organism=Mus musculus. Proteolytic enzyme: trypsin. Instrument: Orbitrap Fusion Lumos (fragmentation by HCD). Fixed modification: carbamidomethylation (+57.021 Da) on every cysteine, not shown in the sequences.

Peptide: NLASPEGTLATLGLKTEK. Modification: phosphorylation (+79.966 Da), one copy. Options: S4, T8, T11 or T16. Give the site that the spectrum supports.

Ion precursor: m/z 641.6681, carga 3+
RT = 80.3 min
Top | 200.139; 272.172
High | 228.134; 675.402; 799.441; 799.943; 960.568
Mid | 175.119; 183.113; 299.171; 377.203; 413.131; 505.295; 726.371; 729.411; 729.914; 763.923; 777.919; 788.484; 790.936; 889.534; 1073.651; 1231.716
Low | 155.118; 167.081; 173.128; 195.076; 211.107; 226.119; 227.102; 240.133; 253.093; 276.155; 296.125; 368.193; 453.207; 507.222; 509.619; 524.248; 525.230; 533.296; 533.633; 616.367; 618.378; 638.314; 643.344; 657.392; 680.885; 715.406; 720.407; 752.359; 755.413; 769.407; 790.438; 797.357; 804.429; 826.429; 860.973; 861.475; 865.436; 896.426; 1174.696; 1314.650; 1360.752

Take y12^2+ at 616.367, y14^2+ at 729.411 and y12 at 1231.716: this evidence fits S4 and not T8. Take y14^2+ at 729.411, y8 at 889.534 and y9 at 960.568: this evidence fits S4 and not T11. Ion evidence (y6 at 675.402, y8 at 889.534 and y9 at 960.568) fits S4, not T16. Site = S4; peptide = NLAS[Phospho]PEGTLATLGLKTEK.

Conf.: 99%
Identified fragments: a2 at 200.139, b2-NH3 at 211.107, int PE at 227.102, b2 at 228.134, y2 at 276.155, b3 at 299.171, b4-H3PO4 at 368.193, y3 at 377.203, y4 at 505.295, y12^2+ at 616.367, y5 at 618.378, y6-H2O at 657.392, y6 at 675.402, y13^2+ at 680.885, y14-H2O^2+ at 720.407, y14^2+ at 729.411, y14^2+ isotope at 729.914, b8-H3PO4 at 752.359, y15-H3PO4^2+ at 763.923, y7 at 788.484, y16-H3PO4^2+ at 799.441, y16-H3PO4^2+ isotope at 799.943, b9-H3PO4 at 865.436, y8 at 889.534, y9 at 960.568, y10 at 1073.651, y11 at 1174.696, y12 at 1231.716, y13 at 1360.752